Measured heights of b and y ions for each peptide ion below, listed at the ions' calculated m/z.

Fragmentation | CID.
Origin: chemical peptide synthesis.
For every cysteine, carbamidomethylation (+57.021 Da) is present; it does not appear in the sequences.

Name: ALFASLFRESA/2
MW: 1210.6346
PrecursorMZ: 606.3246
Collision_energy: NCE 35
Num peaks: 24
177.09 36 y2
185.13 84 b2
306.13 72 y3
332.20 229 b3
361.70 24 y6++
403.23 241 b4
405.21 36 y7++
440.73 84 y8++
453.76 108 b8++
462.23 470 y4
490.27 253 b5
514.26 806 y9++
518.28 337 b9++
561.80 999 b10++
570.81 156 y10++
609.30 24 y5
722.38 361 y6
750.42 229 b7
809.42 710 y7
880.45 445 y8
906.52 361 b8
1027.52 253 y9
1035.56 421 b9
1122.59 12 b10

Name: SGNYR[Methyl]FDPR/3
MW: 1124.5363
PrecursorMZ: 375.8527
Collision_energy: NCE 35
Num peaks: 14
145.06 60 b2
175.12 10 y1
259.10 20 b3
272.17 999 y2
296.65 40 b5++
352.70 20 y5++
370.18 190 b6++
422.17 10 b4
427.69 779 b7++
434.23 80 y6++
491.25 240 y7++
519.76 90 y8++
534.27 20 y4
592.28 30 b5

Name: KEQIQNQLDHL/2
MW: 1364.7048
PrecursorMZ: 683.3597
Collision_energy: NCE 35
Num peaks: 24
258.14 70 b2
269.16 150 y2
314.18 20 b5++
370.19 20 y6++
371.20 30 b6++
384.19 100 y3
386.20 30 b3
491.77 10 b8++
497.27 110 y4
499.29 120 b4
554.79 40 y9++
617.81 999 b10++
619.31 250 y10++
625.33 60 y5
627.35 629 b5
739.37 250 y6
741.39 40 b6
867.43 150 y7
869.45 70 b7
980.52 150 y8
982.53 130 b8
1097.56 440 b9
1108.57 150 y9
1237.62 180 y10

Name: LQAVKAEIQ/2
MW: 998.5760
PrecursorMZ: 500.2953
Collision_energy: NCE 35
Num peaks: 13
147.08 40 y1
242.15 400 b2
260.16 50 y2
313.19 130 b3
412.26 70 b4
443.75 60 y8++
460.24 20 y4
588.34 110 y5
611.39 10 b6
687.40 190 y6
740.43 80 b7
758.44 999 y7
853.51 240 b8

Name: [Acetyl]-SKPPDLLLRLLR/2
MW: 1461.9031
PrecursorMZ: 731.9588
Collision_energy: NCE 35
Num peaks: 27
288.20 20 y2
355.20 20 b3
397.23 10 b7++
401.29 50 y3
448.82 360 y7++
453.77 20 b8++
506.34 50 y8++
531.82 10 b9++
554.86 60 y9++
557.39 20 y4
567.28 290 b5
588.36 40 b10++
603.39 999 y10++
644.90 50 b11++
667.44 180 y11++
670.47 50 y5
680.36 40 b6
783.56 40 y6
793.45 20 b7
896.64 599 y7
906.53 20 b8
1011.67 30 y8
1062.63 40 b9
1108.72 70 y9
1175.71 30 b10
1205.77 50 y10
1288.80 200 b11

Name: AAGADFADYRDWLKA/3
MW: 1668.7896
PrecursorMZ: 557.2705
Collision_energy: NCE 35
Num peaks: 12
200.10 10 b3
271.14 20 b4
386.17 10 b5
476.26 100 y7++
533.77 120 y8++
569.29 20 y9++
642.82 50 y10++
700.34 260 y11++
719.30 30 b8
735.85 80 y12++
764.36 999 y13++
799.88 130 y14++